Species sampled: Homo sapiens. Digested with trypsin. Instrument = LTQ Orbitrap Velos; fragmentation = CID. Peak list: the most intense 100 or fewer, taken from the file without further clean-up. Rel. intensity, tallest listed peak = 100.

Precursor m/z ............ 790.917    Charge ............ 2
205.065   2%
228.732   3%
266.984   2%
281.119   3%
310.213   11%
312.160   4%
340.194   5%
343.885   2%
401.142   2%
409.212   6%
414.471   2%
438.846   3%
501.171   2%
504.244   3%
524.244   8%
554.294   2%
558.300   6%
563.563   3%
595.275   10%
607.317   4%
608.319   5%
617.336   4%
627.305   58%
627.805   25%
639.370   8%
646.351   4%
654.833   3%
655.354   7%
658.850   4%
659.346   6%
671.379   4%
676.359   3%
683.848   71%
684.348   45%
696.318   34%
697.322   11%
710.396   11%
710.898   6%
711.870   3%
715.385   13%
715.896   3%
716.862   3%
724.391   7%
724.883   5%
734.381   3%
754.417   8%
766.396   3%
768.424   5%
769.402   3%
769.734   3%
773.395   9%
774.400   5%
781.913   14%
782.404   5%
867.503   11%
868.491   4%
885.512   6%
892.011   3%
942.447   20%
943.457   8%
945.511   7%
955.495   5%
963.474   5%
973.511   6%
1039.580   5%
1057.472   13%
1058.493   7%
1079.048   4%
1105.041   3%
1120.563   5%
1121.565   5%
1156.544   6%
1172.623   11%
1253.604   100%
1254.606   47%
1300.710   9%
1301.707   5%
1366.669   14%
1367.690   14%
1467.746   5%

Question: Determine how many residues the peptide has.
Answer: Peptide length = 14 residues.

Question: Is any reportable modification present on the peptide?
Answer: No.

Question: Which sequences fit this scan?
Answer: ITLPVDFVTADKFD (confidence 99%)

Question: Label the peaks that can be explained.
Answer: 409.212 (y3), 524.244 (y4), 595.275 (y5), 696.318 (y6), 942.447 (y8), 1057.472 (y9), 1156.544 (y10), 1253.604 (y11), 627.305 (y11^2+), 1366.669 (y12), 683.848 (y12^2+), 1467.746 (y13), 734.381 (y13^2+), 639.370 (b6), 885.512 (b8), 1172.623 (b11), 1300.710 (b12), 724.391 (b13^2+), 310.213 (b3-18), 768.424 (b7-18), 867.503 (b8-18), 1039.580 (b10-18), 715.385 (b13-18^2+), 781.913 (prec-18^2+), 782.404 (prec-17^2+), 627.805 (y11^2+ isotope), 684.348 (y12^2+ isotope), 697.322 (y6 isotope), 943.457 (y8 isotope), 1254.606 (y11 isotope), 1301.707 (b12 isotope)

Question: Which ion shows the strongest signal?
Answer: At m/z 1253.604: y11, corresponding to the last 11 residues (PVDFVTADKFD), charge 1+.

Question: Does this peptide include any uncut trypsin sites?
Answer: Missed sites: 1, after K12.

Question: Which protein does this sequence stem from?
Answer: Phosphoglycerate kinase 1 (PGK1, P00558), residues 280 to 293.

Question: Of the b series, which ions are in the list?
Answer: b6, b8, b11, b12 and b13.